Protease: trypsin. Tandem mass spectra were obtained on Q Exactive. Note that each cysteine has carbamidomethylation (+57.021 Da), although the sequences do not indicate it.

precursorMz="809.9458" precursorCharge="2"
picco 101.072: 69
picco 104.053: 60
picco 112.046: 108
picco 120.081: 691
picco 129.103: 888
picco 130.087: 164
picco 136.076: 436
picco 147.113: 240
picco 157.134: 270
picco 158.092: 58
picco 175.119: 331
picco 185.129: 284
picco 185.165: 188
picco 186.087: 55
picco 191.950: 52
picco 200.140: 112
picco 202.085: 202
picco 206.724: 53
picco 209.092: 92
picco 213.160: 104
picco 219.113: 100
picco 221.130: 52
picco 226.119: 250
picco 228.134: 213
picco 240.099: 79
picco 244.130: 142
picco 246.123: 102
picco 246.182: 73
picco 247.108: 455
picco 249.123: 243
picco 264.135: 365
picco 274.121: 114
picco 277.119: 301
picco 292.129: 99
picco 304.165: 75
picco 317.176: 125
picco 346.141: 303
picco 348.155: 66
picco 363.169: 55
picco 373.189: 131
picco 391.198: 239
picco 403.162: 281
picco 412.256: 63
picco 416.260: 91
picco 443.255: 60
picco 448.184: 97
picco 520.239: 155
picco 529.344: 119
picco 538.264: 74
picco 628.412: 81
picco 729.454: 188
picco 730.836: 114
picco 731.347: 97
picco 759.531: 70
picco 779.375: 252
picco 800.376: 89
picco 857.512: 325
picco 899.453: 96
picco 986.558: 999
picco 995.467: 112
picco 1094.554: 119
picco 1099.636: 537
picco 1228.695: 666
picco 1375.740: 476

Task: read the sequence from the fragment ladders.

The precursor's neutral mass is 1617.877 Da, given m/z 809.9458 and charge 2+.

y series (read from the C-terminus; start 19.018, water plus a proton):
y1 175.119: +156.101 = R
y ion 416.260: +241.141 = a gap, perhaps L/I + Q
y ion 529.344: +113.084 = L/I
y ion 628.412: +99.068 = V
y ion 729.454: +101.042 = T
y ion 857.512: +128.058 = Q
y ion 986.558: +129.046 = E
y ion 1099.636: +113.078 = L/I
y ion 1228.695: +129.059 = E
Intact peptide (MH+) less the final y ion: 390.19 = a gap of unknown composition

The b ions, taken from the N-terminus, build up from a proton (1.007):
b2 244.130: +243.123 = a gap, perhaps D + K, or R + S
b3 391.198: +147.068 = F
b4 520.239: +129.041 = E

Reading, N- to C-terminus: [243.123 Da]FELEQTVL[241.141 Da]R (unresolved stretches are given as masses). Read L as L or I.

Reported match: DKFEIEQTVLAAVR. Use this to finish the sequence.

DK weighs 243.122, for the gap of 243.123.
AAV weighs 241.143, for the gap of 241.141.
The peptide's calculated mass is 1617.873 Da.

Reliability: high, 99%
Peak identities: 986.558 = y9+; 120.081 = F immonium; 1228.695 = y11+; 1099.636 = y10+; 1375.740 = y12+; 175.119 = y1+; 857.512 = y8+; 277.119 = internal FE; 185.129 = internal LA; 157.134 = internal LA-CO; 226.119 = b2-H2O+; 249.123 = internal FE-CO; 391.198 = b3+; 185.165 = internal VL-CO; 729.454 = y7+; 520.239 = b4+; 244.130 = b2+; 373.189 = b3-H2O+; 529.344 = y5+; 213.160 = internal VL; 416.260 = y4+; 628.412 = y6+; 101.072 = Q immonium; 158.092 = y1-NH3+